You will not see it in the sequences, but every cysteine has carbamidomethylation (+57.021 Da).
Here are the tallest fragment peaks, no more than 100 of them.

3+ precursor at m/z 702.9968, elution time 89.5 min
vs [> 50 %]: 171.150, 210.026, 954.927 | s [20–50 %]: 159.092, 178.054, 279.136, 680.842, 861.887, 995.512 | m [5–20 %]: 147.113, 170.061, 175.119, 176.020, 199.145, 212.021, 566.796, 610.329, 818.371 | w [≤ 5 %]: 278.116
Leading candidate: VVWSCDPMHGNTITAAGYK - 90%
Modifications: only the fixed ones | Error: +1.1 ppm | Intensity explained: 62% | Backbone bonds with an ion: 8 of 18 | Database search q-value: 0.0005 | Precursor neutral mass: 2105.969 Da | Stretches of unproven order: C5-D6, P7-M8, G10-I13, T14-Y18
Peak identities: y1 (147.113) | imm W (159.092) | a2 (171.150) | b2 (199.145) | y11 2+ (566.796) | y6 (610.329) | y13 2+ (680.842) | y15 2+ (818.371) | y16 2+ (861.887) | y17 2+ (954.927) | y10 (995.512)

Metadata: enzyme=trypsin. Note that the instrument was Q Exactive.